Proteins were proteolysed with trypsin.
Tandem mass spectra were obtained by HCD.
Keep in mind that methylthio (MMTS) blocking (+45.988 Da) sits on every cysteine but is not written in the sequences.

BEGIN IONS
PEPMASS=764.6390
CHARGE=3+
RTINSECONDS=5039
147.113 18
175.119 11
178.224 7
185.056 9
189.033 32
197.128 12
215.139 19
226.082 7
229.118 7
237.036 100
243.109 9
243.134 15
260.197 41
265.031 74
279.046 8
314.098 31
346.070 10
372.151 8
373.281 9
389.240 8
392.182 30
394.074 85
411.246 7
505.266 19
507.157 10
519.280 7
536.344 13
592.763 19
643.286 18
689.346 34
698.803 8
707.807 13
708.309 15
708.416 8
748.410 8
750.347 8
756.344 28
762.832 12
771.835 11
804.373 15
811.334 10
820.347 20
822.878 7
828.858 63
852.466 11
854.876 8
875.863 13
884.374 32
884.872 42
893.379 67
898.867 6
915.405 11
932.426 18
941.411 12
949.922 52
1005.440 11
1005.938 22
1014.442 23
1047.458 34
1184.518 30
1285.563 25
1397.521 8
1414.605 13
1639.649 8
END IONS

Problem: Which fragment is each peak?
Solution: 147.113: y1, 260.197: y2, 389.240: y3, 689.346: y6, 804.373: y7, 932.426: y8, 1047.458: y9, 1184.518: y10, 592.763: y10(2+), 1285.563: y11, 643.286: y11(2+), 1414.605: y12, 707.807: y12(2+), 771.835: y13(2+), 828.858: y14(2+), 893.379: y15(2+), 949.922: y16(2+), 1014.442: y17(2+), 265.031: b2, 394.074: b3, 507.157: b4, 915.405: y8-NH3, 698.803: y12-H2O(2+), 762.832: y13-H2O(2+), 820.347: y14-NH3(2+), 884.374: y15-H2O(2+), 884.872: y15-NH3(2+), 941.411: y16-NH3(2+), 1005.440: y17-H2O(2+), 1005.938: y17-NH3(2+), 237.036: a2, 215.139: EL-CO internal, 243.109: NQ internal, 243.134: EL internal, 279.046: CE internal, 372.151: ENQ internal, 708.309: y12(2+)+i

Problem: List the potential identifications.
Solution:
1. DCELENQETHDQDGNEELK (99%)

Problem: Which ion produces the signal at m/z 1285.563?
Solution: The peak at m/z 1285.563 comes from y11, that is, the last 11 residues (THDQDGNEELK), charge 1+.